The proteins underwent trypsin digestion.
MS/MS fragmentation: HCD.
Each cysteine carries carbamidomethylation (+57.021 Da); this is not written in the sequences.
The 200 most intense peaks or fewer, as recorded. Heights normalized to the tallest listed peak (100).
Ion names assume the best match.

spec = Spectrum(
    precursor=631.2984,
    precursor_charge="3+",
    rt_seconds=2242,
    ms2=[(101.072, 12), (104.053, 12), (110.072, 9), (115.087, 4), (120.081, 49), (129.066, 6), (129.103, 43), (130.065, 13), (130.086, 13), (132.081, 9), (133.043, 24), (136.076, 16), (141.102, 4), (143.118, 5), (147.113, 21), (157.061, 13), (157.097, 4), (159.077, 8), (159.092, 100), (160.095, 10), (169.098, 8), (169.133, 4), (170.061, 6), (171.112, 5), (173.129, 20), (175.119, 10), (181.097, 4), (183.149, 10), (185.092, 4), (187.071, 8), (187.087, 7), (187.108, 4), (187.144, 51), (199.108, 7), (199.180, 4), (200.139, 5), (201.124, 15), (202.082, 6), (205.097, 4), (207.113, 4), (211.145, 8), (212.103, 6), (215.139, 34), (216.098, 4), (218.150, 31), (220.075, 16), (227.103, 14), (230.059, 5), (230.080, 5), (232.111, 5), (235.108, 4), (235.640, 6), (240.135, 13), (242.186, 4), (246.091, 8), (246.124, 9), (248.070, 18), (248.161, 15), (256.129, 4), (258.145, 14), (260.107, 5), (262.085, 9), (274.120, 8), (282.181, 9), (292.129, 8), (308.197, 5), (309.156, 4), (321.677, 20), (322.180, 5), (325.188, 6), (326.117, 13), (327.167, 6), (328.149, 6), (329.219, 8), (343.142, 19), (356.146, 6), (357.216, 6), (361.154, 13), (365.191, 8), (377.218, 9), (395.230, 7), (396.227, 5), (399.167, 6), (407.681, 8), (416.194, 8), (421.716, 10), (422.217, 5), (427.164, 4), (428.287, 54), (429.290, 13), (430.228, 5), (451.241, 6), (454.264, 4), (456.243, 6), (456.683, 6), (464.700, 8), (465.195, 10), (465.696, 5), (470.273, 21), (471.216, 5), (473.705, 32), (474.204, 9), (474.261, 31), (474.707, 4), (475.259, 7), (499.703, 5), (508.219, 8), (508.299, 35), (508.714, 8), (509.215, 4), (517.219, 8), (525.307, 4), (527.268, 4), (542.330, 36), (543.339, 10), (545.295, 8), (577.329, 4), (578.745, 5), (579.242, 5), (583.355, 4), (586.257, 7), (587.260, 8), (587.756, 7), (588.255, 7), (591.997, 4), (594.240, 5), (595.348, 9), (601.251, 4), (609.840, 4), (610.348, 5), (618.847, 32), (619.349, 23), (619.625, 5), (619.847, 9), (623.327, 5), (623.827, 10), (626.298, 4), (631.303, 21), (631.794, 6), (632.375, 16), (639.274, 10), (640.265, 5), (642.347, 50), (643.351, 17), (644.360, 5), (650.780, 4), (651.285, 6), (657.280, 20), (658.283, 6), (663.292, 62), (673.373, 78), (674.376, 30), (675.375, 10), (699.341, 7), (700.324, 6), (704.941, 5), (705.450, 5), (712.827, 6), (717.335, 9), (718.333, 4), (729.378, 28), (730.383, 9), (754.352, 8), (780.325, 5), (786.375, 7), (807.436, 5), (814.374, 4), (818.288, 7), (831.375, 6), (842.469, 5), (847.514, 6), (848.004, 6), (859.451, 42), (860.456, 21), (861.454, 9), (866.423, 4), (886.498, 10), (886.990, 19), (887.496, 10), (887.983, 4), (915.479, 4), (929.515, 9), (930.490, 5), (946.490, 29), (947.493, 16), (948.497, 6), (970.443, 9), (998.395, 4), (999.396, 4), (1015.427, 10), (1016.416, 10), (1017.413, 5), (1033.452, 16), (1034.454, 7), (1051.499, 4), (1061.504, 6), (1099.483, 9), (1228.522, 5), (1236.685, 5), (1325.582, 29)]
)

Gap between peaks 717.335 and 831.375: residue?
The residue matching the gap of 114.040 is asparagine (N), residue mass 114.043.

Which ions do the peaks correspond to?
147.113 y1
218.150 y2
428.287 y4
542.330 y5
673.373 y6
859.451 y7
430.228 y7^2
946.490 y8
1061.504 y9
866.423 y16^2
248.070 b2
361.154 b3
717.335 b7
831.375 b8
416.194 b8^2
473.705 b9^2
517.219 b10^2
129.103 y1-18
130.086 y1-17
200.139 y2-18
201.124 y2-17
525.307 y5-17
421.716 y7-17^2
230.059 b2-18
343.142 b3-18
407.681 b8-17^2
464.700 b9-18^2
465.195 b9-17^2
1015.427 b10-18
1016.416 b10-17
508.219 b10-18^2
508.714 b10-17^2
601.251 b11-18^2
133.043 a1
220.075 a2
631.303 parent^3
183.149 internal-PL-28
202.082 internal-ND-28
211.145 internal-PL
212.103 internal-NP
230.080 internal-ND
242.186 internal-LK
246.091 internal-MN
246.124 internal-SW-28
274.120 internal-SW
282.181 internal-PLA
325.188 internal-NPL
329.219 internal-SLK
396.227 internal-NPLA
104.053 Imm-M
159.092 Imm-W
160.095 Imm-W iso1
422.217 y7-17^2 iso1
429.290 y4 iso1
465.696 b9-17^2 iso1
474.204 b9^2 iso1
474.707 b9^2 iso2
509.215 b10-17^2 iso1
674.376 y6 iso1
675.375 y6 iso2
718.333 b7 iso1
860.456 y7 iso1
861.454 y7 iso2
947.493 y8 iso1
948.497 y8 iso2
1017.413 b10-17 iso1

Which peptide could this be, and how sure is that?
* CSLKGGNNDSWMNPLAK 0.99